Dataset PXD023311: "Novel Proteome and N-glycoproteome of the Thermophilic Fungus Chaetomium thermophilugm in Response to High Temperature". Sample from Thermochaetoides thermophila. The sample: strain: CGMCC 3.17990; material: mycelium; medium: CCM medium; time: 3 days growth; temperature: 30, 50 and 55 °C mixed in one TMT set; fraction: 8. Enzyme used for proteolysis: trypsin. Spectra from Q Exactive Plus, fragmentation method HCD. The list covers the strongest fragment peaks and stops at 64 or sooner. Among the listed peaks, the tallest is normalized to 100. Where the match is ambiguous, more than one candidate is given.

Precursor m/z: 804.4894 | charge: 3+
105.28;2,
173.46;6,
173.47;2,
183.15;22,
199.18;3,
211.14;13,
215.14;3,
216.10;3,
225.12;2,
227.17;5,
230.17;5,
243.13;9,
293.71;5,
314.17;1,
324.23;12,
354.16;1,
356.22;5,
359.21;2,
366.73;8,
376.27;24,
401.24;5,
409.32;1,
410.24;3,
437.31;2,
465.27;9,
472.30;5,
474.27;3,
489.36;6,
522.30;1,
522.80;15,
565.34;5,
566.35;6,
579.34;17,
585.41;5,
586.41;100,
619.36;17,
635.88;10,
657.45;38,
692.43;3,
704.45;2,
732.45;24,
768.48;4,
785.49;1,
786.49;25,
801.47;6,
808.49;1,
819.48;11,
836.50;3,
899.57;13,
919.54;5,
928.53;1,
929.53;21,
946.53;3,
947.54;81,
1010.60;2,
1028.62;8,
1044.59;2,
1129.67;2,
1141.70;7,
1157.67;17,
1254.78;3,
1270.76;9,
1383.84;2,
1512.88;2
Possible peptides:
1. [TMT6plex]-EIFISQPILLELEAPIK[TMT6plex] - very strong
Mods: a TMT 6/10/11-plex tag on the N-terminus and a TMT 6/10/11-plex tag on K17
Explained intensity: 83%
Backbone bonds with an ion: 16 of 16
Source protein: Serine/threonine-protein phosphatase (CTHT_0069360, G0SHA9)
Organism: Chaetomium thermophilum
Observed mass: 2410.446 Da
Residues whose order the peaks leave open: none
Assigned peaks: 586.41 = y3; 947.54 = b6; 657.45 = y4; 786.49 = y5; 732.45 = b4; 376.27 = y1; 183.15 = int PI-CO; 929.53 = b6-H2O; 1157.67 = b8; 619.36 = b3; 899.57 = y6; 211.14 = int PI; 324.23 = int PIL; 819.48 = b5; 243.13 = int LE; 1270.76 = b9; 1028.62 = y7; 1141.70 = y8; 489.36 = y2; 566.35 = int PILLE; 801.47 = b5-H2O; 356.22 = int LLE; 227.17 = int IL; 472.30 = b2; 293.71 = y3^2; 919.54 = a6; 230.17 = cleaved tag; 768.48 = y5-H2O; 216.10 = int SQ; 199.18 = int IL-CO; 215.14 = int LE-CO; 1254.78 = y9; 437.31 = int PILL; 1129.67 = a8; 1010.60 = y7-H2O; 1512.88 = b11; 225.12 = int LE-H2O; 1383.84 = b10; 704.45 = a4; 359.21 = b1; 1044.59 = b7; 314.17 = int LEA